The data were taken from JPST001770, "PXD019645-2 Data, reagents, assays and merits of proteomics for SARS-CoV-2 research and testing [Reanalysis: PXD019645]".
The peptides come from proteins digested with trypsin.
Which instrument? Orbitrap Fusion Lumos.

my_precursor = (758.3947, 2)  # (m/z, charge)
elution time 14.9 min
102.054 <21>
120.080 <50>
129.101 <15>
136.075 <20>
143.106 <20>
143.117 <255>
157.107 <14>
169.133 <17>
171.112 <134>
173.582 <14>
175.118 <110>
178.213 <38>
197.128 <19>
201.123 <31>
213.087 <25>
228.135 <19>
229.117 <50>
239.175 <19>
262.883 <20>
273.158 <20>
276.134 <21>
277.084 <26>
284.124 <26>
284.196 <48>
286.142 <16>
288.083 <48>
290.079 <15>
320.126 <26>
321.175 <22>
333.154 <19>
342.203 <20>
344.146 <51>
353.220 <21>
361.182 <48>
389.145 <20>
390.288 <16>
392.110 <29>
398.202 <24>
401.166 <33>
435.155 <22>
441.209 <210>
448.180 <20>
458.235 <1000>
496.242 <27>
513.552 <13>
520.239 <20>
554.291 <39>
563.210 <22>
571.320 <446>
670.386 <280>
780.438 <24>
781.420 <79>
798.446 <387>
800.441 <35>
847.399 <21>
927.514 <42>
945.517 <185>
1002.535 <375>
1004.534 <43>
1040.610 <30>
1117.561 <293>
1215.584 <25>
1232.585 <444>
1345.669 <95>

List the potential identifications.
GLLDDGFQVLPGER
Probability: 99%

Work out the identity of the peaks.
102.05 imm(E) | 120.08 imm(F) | 143.12 a2 | 157.11 y1-H2O | 171.11 b2 | 175.12 y1 | 201.12 int LD-CO | 228.14 int QV | 229.12 int LD | 276.13 int FQ | 284.12 int PGE | 284.20 b3 | 288.08 int DDG | 320.13 int DGF | 333.15 int GFQ | 342.20 int LLD | 344.15 int LDD | 361.18 y3 | 401.17 int LDDG | 441.21 y4-NH3 | 448.18 int DGFQ | 458.24 y4 | 496.24 b5-H2O | 554.29 y5-NH3 | 571.32 y5 | 670.39 y6 | 780.44 y7-H2O | 781.42 y7-NH3 | 798.45 y7 | 945.52 y8 | 1002.54 y9 | 1117.56 y10 | 1232.59 y11 | 1345.67 y12

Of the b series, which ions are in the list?
b2 and b3.